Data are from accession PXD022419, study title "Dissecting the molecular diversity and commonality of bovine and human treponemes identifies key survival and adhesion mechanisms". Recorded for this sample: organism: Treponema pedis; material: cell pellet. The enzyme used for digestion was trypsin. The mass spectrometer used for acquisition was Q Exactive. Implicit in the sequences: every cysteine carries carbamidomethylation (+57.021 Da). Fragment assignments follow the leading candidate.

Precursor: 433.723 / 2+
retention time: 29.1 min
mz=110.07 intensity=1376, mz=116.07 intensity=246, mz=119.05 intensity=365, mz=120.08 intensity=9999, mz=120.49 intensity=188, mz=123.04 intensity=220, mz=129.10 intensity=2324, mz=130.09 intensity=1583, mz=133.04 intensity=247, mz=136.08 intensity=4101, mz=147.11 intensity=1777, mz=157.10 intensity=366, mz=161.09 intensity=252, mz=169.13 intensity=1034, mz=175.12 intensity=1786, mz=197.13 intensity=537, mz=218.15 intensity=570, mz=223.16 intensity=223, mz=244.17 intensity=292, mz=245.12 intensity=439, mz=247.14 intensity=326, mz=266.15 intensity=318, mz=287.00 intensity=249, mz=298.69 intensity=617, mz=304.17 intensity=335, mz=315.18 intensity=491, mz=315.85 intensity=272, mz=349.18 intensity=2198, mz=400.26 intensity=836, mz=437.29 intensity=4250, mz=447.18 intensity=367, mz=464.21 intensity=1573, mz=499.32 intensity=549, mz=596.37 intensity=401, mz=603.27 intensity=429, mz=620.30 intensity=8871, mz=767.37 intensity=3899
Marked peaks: 120.08 [imm(F)], 129.10 [int(GV-CO)], 157.10 [int(GV)], 175.12 [y1], 245.12 [y2-NH3], 247.14 [b2], 304.17 [b3], 349.18 [y3], 447.18 [y4-NH3], 464.21 [y4], 603.27 [y6-NH3], 620.30 [y6], 767.37 [y7]
Candidates, best first:
#1 VFGVDSSR, 99%
Mods: none
Theoretical neutral mass: 865.4294 Da
Explained intensity: 61%
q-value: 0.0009
From protein: Arsenite methyltransferase (TPE_0353, S6A7X6)
Position in protein: 110-117
Order not shown by the fragments: none